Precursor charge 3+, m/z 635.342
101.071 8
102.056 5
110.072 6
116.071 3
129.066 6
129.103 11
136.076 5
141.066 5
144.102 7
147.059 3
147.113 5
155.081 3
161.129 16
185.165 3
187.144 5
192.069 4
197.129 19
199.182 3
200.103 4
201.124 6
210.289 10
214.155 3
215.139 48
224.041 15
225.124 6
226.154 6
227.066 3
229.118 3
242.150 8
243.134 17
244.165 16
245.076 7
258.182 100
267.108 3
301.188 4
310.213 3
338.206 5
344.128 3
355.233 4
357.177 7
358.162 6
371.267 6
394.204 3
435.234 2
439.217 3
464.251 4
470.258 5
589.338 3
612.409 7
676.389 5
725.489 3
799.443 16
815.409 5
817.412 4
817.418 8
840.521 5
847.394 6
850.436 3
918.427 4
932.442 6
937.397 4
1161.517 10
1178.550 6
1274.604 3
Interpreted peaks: -
Peptide matches: unidentified
Precursor neutral mass: 1903.004 Da

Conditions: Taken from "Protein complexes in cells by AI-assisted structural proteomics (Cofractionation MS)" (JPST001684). Species: Bacillus subtilis subsp. subtilis str. 168. Recorded for this sample: strain: 168. Proteins were digested with trypsin. Instrument for these spectra: Q Exactive.